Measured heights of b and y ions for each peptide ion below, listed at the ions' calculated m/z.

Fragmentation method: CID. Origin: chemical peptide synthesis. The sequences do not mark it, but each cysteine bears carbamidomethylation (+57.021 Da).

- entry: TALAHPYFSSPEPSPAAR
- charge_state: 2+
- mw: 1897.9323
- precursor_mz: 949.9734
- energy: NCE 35
494.272|140 b(5)
494.748|10 b(9) 2+
598.331|120 y(6)
703.341|40 y(13) 2+
754.388|30 b(7)
771.870|90 y(14) 2+
807.389|50 y(15) 2+
824.426|100 y(8)
863.931|50 y(16) 2+
901.457|40 b(8)
911.458|70 y(9)
988.489|20 b(9)
998.490|90 y(10)
1075.521|30 b(10)
1145.559|70 y(11)
1301.616|110 b(12)
1308.622|70 y(12)
1405.675|999 y(13)
1485.701|10 b(14)
1542.734|60 y(14)
1613.771|10 y(15)
1724.828|20 b(17)
$$$$

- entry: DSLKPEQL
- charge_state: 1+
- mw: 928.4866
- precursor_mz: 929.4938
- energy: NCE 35
316.150|30 b(3)
444.245|50 b(4)
486.256|999 y(4)
541.298|30 b(5)
614.351|260 y(5)
670.341|170 b(6)
727.435|110 y(6)
798.399|250 b(7)
814.467|490 y(7)
$$$$

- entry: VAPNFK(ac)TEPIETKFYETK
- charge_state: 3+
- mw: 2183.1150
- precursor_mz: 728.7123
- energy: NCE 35
628.332|62 y(10) 2+
743.377|62 y(12) 2+
828.430|125 y(13) 2+
901.964|125 y(14) 2+
1007.512|999 y(16) 2+
$$$$

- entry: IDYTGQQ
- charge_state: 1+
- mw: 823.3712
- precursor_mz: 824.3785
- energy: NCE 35
275.135|50 y(2)
332.156|90 y(3)
392.182|30 b(3)
433.204|200 y(4)
493.229|90 b(4)
550.251|40 b(5)
596.267|390 y(5)
678.309|999 b(6)
711.294|40 y(6)
$$$$

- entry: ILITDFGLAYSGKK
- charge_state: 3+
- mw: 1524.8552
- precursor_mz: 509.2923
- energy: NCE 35
227.175|150 b(2)
340.259|10 b(3)
485.771|20 y(9) 2+
543.285|30 y(10) 2+
593.809|120 y(11) 2+
650.351|999 y(12) 2+
706.893|220 y(13) 2+
$$$$

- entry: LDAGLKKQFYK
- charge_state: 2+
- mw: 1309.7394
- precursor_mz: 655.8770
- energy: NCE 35
229.118|30 b(2)
310.176|30 y(2)
357.177|30 b(4)
421.250|10 y(6) 2+
457.245|30 y(3)
470.261|40 b(5)
477.792|70 y(7) 2+
506.303|50 y(8) 2+
541.821|999 y(9) 2+
582.824|80 b(10) 2+
585.303|40 y(4)
598.356|20 b(6)
599.335|60 y(10) 2+
713.398|100 y(5)
726.451|20 b(7)
841.493|90 y(6)
854.509|20 b(8)
954.577|30 y(7)
1001.578|40 b(9)
1011.599|20 y(8)
1082.636|10 y(9)
1164.641|50 b(10)
$$$$

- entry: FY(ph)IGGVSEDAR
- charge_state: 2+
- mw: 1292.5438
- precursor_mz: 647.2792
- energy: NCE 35
246.156|90 y(2)
361.183|60 y(3)
391.105|729 b(2)
490.226|60 y(4)
504.189|400 b(3)
561.211|110 b(4)
573.745|20 y(10) 2+
577.258|569 y(5)
618.232|100 b(5)
676.326|80 y(6)
717.301|290 b(6)
733.348|190 y(7)
790.369|789 y(8)
804.333|40 b(7)
903.453|999 y(9)
933.375|20 b(8)
1048.402|110 b(9)
1119.439|30 b(10)
1146.483|40 y(10)
$$$$

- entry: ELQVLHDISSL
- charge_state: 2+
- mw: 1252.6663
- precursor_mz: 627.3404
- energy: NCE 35
219.134|312 y(2)
243.134|25 b(2)
306.166|337 y(3)
360.706|25 b(6) 2+
371.193|87 b(3)
419.250|12 y(4)
442.248|12 y(8) 2+
470.261|287 b(4)
474.761|112 b(8) 2+
506.277|137 y(9) 2+
518.277|137 b(9) 2+
534.277|100 y(5)
561.793|487 b(10) 2+
562.819|175 y(10) 2+
583.345|287 b(5)
671.336|187 y(6)
720.404|50 b(6)
784.420|275 y(7)
835.431|50 b(7)
883.488|200 y(8)
948.515|999 b(8)
1011.547|87 y(9)
1035.547|575 b(9)
1122.579|112 b(10)
$$$$

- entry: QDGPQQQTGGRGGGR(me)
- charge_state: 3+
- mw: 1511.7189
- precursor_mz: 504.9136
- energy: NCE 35
244.093|118 b(2)
287.164|59 y(6) 2+
315.675|294 y(7) 2+
360.199|59 y(4)
366.199|411 y(8) 2+
398.167|176 b(4)
430.228|999 y(9) 2+
494.258|940 y(10) 2+
558.287|118 y(11) 2+
605.782|59 b(12) 2+
606.813|118 y(12) 2+
635.324|470 y(13) 2+
654.284|118 b(6)
692.837|118 y(14) 2+
$$$$

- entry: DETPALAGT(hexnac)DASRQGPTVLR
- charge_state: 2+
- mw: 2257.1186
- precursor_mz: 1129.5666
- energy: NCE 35
542.815|120 y(10) 2+
585.372|20 y(5)
627.298|30 b(6)
642.393|40 y(6)
698.336|20 b(7)
752.392|10 y(12) 2+
770.452|40 y(7)
780.902|20 y(13) 2+
816.421|20 y(14) 2+
872.963|20 y(15) 2+
908.482|10 y(16) 2+
926.553|20 y(8)
957.008|90 y(17) 2+
985.969|60 b(18) 2+
1007.532|410 y(18) 2+
1013.585|10 y(9)
1042.511|20 b(19) 2+
1072.053|999 y(19) 2+
1084.622|280 y(10)
1488.681|10 b(13)
$$$$